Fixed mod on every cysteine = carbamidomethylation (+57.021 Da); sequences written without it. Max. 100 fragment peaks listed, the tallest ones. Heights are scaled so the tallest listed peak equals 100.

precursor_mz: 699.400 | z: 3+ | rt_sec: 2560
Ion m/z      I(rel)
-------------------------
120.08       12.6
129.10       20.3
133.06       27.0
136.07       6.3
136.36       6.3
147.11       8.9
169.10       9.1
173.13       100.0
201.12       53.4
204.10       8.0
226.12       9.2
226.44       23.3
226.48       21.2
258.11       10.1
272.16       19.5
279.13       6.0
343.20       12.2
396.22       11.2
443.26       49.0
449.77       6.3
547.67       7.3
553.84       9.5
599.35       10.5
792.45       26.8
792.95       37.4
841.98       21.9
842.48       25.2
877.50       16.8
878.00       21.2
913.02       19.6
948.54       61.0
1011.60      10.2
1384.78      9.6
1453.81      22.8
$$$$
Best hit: TVAAAVFTRPEIAAVGVPQAK - 0.90
Modifications: none; Molecular formula: C95H158N26O27; Observed mass: 2095.178 Da; Residues whose order the peaks leave open: T1-V2, F7-V15, G16-V17, P18-A20
Annotated peaks: 147.11 (y1 +K); 443.26 (y4 +PQA); 599.35 (y6 +GV); 792.45 (y15^2+); 841.98 (y16^2+ +V); 877.50 (y17^2+ +A); 913.02 (y18^2+ +A); 948.54 (y19^2+ +A); 201.12 (b2 +TV); 272.16 (b3 +A); 343.20 (b4 +A); 129.10 (y1-H2O); 396.22 (b5-H2O); 173.13 (a2); 226.12 (int(PQ)); 120.08 (F immonium); 792.95 (y15^2+ isotope); 842.48 (y16^2+ isotope); 878.00 (y17^2+ isotope)

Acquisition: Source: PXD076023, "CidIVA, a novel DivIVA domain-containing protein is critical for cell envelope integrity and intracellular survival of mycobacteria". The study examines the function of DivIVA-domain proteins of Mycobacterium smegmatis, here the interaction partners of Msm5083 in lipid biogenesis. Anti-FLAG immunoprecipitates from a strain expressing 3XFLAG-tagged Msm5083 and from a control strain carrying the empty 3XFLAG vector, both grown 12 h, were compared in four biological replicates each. Recorded for this sample: organism: Mycobacterium smegmatis; material: cell lysate immunoprecipitate; treatment: anti-FLAG pull-down; time: 12 h growth. The peptides result from digestion with trypsin. The fragmentation method was HCD, and the measurements were made on orbitrap.